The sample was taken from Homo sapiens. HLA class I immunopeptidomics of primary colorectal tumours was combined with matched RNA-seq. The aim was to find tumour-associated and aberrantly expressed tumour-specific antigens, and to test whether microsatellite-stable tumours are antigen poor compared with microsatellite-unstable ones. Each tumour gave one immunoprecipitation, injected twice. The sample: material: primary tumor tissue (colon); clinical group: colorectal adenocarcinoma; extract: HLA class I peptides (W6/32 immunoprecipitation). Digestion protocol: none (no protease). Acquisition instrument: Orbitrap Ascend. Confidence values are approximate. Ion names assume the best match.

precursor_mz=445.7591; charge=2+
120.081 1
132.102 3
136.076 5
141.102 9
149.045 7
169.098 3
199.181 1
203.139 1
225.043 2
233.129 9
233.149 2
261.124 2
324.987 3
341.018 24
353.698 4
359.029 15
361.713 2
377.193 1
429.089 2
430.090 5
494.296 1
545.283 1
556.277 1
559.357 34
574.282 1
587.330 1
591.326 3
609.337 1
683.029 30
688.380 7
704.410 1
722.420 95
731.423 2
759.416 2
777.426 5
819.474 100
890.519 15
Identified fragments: y1 +L 132.102, y2 +T 233.149, y5 +GRI 559.357, y6 +Y 722.420, y6(2+) 361.713, y7 +P 819.474, b2 +AP 169.098, b5 +YGR 545.283, b7 +IT 759.416, y6-H2O 704.410, a2 141.102, a7 731.423, internal-PY-CO 233.129, internal-PY 261.124, internal-YGR 377.193, internal-PYGRI 587.330, internal-PYGRIT 688.380, imm Y 136.076
Leading candidate: APYGRITL
Posterior probability: 99%
Modified residues: none | Elemental formula: C41H67N11O11 | Precursor mass error: +1.7 ppm | Explained intensity: 70% | Backbone bonds with an ion: 6 of 7 | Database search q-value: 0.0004 | Precursor neutral mass: 889.504 Da | Order not fixed by the main ion series: G4-R5